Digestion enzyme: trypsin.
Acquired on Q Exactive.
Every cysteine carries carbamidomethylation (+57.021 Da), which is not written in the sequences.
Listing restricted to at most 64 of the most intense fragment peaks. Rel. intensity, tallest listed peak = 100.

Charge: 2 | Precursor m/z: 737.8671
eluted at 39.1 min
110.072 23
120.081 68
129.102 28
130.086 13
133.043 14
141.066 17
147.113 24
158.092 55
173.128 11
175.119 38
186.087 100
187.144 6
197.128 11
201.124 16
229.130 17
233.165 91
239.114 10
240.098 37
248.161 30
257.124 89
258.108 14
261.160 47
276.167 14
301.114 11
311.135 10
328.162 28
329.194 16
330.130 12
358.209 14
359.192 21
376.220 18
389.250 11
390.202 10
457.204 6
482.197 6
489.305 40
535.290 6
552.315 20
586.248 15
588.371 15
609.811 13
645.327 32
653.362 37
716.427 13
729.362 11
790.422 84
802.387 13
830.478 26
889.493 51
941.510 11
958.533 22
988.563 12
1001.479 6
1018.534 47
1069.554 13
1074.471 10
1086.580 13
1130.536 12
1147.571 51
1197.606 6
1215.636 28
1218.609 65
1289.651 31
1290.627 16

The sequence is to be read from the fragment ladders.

The precursor appears at m/z 737.8671 with charge 2+; its neutral mass is 1473.720 Da.

Series: y; read from: C-terminus; start: water plus a proton (19.018):
y1 175.119: +156.101 = R
y2 276.167: +101.048 = T
y3 389.250: +113.083 = L/I
y4 552.315: +163.065 = Y
y5 653.362: +101.047 = T
y6 790.422: +137.060 = H
y7 889.493: +99.071 = V
y8 1018.534: +129.041 = E
y9 1147.571: +129.037 = E
y10 1218.609: +71.038 = A
y11 1289.651: +71.042 = A
Last y ion to whole peptide (MH+): 185.08 = a gap (could be A + N, or G + Q, in either order)

b ions, from the N-terminus, starting at a proton (1.007):
b2 186.087: +185.080 = a gap (could be A + N, or G + Q, in either order)
b3 257.124: +71.037 = A
b4 328.162: +71.038 = A
b5 457.204: +129.042 = E
b6 586.248: +129.044 = E

From these steps alone: [185.080]AAEEVHTYLTR. L = Leu or Ile.

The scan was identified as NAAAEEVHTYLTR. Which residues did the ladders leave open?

Gap 185.080 -> NA (185.080)
Total: 1473.721 Da calculated, 1473.720 Da from the precursor.

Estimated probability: 0.99
Matched peaks: y1 (175.119); y2 (276.167); y3 (389.250); y4 (552.315); y5 (653.362); y6 (790.422); y7 (889.493); y8 (1018.534); y9 (1147.571); y10 (1218.609); y10++ (609.811); y11 (1289.651); y11++ (645.327); b2 (186.087); b3 (257.124); b4 (328.162); b5 (457.204); b6 (586.248); y4-NH3 (535.290); b3-H2O (239.114); b3-NH3 (240.098); b4-NH3 (311.135); a2 (158.092); a3 (229.130); precursor-NH3++ (729.362); int AEE (330.130); immonium H (110.072)
Probably mixed in: FLEQQNQVLQTK [z=2] - y1 (147.113); y2 (248.161); b2 (261.160); y3 (376.220); b3 (390.202); y4 (489.305); y5 (588.371); y6 (716.427); y7 (830.478); y8 (958.533); y10 (1215.636)